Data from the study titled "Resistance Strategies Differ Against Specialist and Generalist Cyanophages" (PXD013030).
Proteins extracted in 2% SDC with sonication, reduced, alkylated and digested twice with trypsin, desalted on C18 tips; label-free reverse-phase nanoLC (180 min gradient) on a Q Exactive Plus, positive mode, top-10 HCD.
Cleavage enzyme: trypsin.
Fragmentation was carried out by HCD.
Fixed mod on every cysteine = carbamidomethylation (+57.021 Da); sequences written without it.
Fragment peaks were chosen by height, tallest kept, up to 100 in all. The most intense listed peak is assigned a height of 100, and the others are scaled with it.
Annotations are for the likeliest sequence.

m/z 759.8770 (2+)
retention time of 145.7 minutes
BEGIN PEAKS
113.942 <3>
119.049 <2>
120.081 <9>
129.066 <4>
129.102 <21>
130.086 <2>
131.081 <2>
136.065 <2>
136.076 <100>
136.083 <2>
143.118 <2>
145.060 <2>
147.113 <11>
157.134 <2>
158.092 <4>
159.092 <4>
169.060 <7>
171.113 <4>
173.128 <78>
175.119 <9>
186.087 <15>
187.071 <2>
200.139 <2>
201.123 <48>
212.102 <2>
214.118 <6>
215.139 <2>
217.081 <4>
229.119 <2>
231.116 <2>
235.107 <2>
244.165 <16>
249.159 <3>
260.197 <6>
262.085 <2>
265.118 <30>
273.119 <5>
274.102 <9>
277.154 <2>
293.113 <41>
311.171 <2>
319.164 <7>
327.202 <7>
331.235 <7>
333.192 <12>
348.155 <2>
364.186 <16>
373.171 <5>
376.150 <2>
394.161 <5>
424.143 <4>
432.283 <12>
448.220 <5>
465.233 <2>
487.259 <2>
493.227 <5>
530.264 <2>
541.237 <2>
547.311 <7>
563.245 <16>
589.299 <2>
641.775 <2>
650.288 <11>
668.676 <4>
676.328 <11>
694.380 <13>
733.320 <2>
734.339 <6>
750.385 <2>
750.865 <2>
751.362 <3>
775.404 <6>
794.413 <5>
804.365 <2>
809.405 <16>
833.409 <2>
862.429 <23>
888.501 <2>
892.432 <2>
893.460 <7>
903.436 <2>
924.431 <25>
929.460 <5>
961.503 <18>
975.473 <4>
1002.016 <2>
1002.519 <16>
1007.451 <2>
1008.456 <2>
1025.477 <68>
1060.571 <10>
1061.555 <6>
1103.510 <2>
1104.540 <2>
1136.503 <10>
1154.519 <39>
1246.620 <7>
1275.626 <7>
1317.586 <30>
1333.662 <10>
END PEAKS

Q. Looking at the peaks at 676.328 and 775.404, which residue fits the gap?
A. The gap comes to 99.076. The residue that fits is valine (V), residue mass 99.068.

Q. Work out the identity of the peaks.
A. 129.102 = y1-H2O | 130.086 = y1-NH3 | 147.113 = y1 | 158.092 = a2 | 159.092 = immonium W | 169.060 = b2-NH3 | 186.087 = b2 | 273.119 = b3 | 333.192 = y2 | 448.220 = y3 | 563.245 = y4 | 676.328 = y5 | 750.865 = precursor-H2O++ | 751.362 = precursor-NH3++ | 775.404 = y6 | 862.429 = y7 | 961.503 = y8 | 1060.571 = y9 | 1246.620 = y11 | 1333.662 = y12

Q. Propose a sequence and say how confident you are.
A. {"GQSGEVVSVLN[Deamidated]DWK": "99%"}

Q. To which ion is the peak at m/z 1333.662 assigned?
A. At m/z 1333.662 the ion is y12, which denotes the last 12 residues (SGEVVSVLNDWK), charge 1+.

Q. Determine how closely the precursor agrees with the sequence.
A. m/z (calc) = 759.8754; error = +2.1 ppm.